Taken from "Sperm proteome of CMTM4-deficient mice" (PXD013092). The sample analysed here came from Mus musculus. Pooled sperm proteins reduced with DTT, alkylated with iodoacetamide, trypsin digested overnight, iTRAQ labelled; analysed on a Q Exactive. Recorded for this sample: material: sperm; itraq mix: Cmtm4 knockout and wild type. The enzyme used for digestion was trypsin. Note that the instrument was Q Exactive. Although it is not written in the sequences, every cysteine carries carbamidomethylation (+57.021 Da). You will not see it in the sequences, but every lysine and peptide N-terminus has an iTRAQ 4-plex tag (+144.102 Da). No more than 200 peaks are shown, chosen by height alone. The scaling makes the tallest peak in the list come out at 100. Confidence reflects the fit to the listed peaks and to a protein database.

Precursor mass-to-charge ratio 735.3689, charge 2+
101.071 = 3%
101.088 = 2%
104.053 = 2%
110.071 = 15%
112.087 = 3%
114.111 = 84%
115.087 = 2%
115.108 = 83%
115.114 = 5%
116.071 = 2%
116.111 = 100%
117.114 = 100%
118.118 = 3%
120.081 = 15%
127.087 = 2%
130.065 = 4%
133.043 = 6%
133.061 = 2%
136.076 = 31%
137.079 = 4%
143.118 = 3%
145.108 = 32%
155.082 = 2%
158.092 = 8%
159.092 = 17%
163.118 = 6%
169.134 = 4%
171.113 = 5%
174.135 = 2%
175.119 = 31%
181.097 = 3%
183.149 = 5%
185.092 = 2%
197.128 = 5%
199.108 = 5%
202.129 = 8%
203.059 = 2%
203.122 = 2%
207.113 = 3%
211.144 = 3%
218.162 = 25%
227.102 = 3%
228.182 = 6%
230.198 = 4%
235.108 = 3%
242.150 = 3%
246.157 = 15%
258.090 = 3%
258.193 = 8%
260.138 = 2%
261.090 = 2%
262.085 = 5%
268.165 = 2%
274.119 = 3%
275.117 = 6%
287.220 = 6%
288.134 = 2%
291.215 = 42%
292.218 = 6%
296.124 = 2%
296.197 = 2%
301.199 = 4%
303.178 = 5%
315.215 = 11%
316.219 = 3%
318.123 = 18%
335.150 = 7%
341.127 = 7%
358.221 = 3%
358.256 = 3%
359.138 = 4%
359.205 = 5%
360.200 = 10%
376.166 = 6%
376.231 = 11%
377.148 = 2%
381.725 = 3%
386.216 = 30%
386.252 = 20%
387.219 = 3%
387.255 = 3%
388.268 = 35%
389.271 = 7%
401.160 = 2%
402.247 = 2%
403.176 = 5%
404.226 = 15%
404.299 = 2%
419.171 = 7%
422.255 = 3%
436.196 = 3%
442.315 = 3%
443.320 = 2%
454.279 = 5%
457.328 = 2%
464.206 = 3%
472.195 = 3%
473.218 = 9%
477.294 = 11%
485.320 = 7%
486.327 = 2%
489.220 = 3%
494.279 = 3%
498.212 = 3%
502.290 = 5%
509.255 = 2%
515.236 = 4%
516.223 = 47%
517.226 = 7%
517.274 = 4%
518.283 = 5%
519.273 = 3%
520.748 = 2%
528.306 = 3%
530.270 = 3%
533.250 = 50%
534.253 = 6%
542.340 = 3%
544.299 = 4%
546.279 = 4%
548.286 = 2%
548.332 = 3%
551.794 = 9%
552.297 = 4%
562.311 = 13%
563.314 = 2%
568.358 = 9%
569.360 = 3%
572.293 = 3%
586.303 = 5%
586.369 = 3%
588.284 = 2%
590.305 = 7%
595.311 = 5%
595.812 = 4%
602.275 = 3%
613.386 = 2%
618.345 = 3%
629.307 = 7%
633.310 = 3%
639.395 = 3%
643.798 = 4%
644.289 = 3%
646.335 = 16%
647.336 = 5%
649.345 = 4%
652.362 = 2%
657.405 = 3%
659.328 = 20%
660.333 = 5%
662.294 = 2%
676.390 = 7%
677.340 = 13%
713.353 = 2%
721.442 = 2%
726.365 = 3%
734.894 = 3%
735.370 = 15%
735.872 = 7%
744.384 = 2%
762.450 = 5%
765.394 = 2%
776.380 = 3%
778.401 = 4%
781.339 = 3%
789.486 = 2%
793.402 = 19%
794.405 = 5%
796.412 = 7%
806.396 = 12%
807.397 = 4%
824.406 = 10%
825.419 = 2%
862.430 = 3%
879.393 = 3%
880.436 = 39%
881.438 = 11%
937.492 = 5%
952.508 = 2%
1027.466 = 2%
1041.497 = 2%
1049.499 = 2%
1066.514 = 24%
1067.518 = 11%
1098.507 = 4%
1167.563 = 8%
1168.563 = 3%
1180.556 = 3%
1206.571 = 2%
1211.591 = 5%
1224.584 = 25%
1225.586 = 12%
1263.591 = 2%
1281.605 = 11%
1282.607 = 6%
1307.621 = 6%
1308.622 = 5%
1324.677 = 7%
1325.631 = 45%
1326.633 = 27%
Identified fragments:
117.114: reporter
116.111: reporter
114.111: reporter
115.108: reporter
533.250: y4
516.223: y4-NH3
880.436: y7
145.108: intact tag
175.119: y1
386.216: b3-H2O
1224.584: y10
218.162: a1
1066.514: y8
659.328: b5-H2O
793.402: y6
318.123: y2-NH3
159.092: immonium W
646.335: y5
735.370: precursor++
404.226: b3
246.157: b1
120.081: immonium F
562.311: a4
677.340: b5
1225.586: y10 13C
806.396: b6-H2O
881.438: y7 13C
376.231: a3
1067.518: y8 13C
824.406: b6
1167.563: y9
158.092: y1-NH3
419.171: y3-NH3
629.307: y5-NH3
517.226: y4-NH3 13C
735.872: precursor++ 13C
341.127: internal-PTC-H2O
796.412: a6
590.305: b4
335.150: y2
534.253: y4 13C
133.043: immonium C(cam)
794.405: y6 13C
171.113: internal-PT-CO
199.108: internal-PT
303.178: b2
937.492: b7
183.149: internal-LP-CO
262.085: internal-TC
660.333: b5-H2O 13C
647.336: y5 13C
115.114: reporter
515.236: y4-H2O
359.138: internal-PTC
807.397: b6-H2O 13C
649.345: a5
207.113: internal-SF-CO
572.293: b4-H2O
235.108: internal-SF
112.087: immonium R-NH3
274.119: internal-WS
726.365: precursor-H2O++
862.430: y7-H2O
118.118: reporter 13C
436.196: y3
387.219: b3-H2O 13C
211.144: internal-LP
1168.563: y9 13C
181.097: internal-PT-H2O
776.380: y6-NH3
1206.571: y10-H2O
563.314: a4 13C
288.134: internal-TW
260.138: internal-TW-CO
First choice: TGTWSFLPTCR, very high, 99%
Mods: only the fixed ones
Elemental formula: C63[13C]3H100N17[15N]O18S
Precursor error: -1.5 ppm
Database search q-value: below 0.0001